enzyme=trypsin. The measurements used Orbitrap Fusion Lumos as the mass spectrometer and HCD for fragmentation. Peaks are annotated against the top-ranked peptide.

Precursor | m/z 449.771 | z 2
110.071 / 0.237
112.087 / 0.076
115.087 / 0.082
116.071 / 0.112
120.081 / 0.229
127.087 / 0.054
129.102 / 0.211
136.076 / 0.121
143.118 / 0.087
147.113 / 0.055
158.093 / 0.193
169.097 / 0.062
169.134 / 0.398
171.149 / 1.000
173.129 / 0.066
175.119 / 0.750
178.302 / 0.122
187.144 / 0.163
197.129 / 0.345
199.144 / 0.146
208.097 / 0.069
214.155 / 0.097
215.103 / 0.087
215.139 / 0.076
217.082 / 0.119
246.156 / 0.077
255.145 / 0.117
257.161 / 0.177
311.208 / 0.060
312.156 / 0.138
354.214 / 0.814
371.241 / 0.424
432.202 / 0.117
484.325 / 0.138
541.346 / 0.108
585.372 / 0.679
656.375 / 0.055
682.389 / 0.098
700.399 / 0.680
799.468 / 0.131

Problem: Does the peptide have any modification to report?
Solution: Nope.

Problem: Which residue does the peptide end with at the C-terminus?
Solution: The residue is arginine (R).

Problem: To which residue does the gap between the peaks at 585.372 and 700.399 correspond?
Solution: A difference of 115.027 is observed; it matches aspartate (D), residue mass 115.027.

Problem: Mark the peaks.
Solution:
175.119 y1
371.241 y3
484.325 y4
585.372 y5
700.399 y6
799.468 y7
199.144 b2
158.093 y1-NH3
257.161 y2-NH3
354.214 y3-NH3
682.389 y6-H2O
171.149 a2
169.134 internal PV-CO
187.144 internal TL-CO
197.129 internal PV
215.103 internal VD
215.139 internal TL
217.082 internal DT
112.087 imm. R-NH3

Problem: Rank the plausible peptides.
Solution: VVDTLPVR
ID confidence: 0.99

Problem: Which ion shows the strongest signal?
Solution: m/z 171.149 is a2: the first 2 residues (VV), charge 1+, minus CO.

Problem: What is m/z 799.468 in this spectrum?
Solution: m/z 799.468 = y7; the last 7 residues (VDTLPVR), charge 1+.

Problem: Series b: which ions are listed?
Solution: b2.

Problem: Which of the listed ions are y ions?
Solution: y1, y3, y4, y5, y6 and y7.